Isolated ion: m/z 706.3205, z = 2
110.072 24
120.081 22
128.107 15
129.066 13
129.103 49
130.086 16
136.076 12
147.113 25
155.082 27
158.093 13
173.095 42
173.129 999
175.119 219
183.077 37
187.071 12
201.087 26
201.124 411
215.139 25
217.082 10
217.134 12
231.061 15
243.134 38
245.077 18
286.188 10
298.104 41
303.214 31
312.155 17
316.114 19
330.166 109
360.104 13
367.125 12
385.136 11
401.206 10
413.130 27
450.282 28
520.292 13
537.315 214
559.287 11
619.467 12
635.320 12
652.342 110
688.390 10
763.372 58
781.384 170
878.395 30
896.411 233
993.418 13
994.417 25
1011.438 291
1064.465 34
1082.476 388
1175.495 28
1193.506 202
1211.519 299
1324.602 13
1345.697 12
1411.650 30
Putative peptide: SLEADDEDSFKR
Conf.: high
Modified residues: none
Intensity explained: 91%
Measured neutral mass: 1410.626 Da
Order not shown by the fragments: none
Assignments: [(175.119, "y1"), (303.214, "y2"), (450.282, "y3"), (537.315, "y4"), (652.342, "y5"), (781.384, "y6"), (896.411, "y7"), (1011.438, "y8"), (1082.476, "y9"), (1211.519, "y10"), (1324.602, "y11"), (201.124, "b2"), (330.166, "b3"), (401.206, "b4"), (158.093, "y1-NH3"), (286.188, "y2-NH3"), (520.292, "y4-NH3"), (635.320, "y5-NH3"), (763.372, "y6-H2O"), (878.395, "y7-H2O"), (994.417, "y8-NH3"), (1064.465, "y9-H2O"), (1193.506, "y10-H2O"), (312.155, "b3-H2O"), (173.129, "a2"), (183.077, "int. EA-H2O"), (187.071, "int. AD"), (201.087, "int. EA"), (215.139, "int. LE-CO"), (217.082, "int. DE-CO"), (231.061, "int. DD"), (243.134, "int. LE"), (245.077, "int. DE"), (298.104, "int. EAD-H2O"), (316.114, "int. EAD"), (360.104, "int. DDE"), (120.081, "F immonium")]

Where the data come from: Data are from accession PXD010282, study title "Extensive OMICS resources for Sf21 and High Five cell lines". The study's record names Spodoptera frugiperda and Trichoplusia ni. Sample details: strain: Sf21; material: cells; extract: tryptic peptides, high pH reversed-phase prefractionated; method: MaxQuant Andromeda peak list, HCD FTMS. The proteins had been digested by trypsin. Charge deconvolution was applied to those fragments whose charge was readable.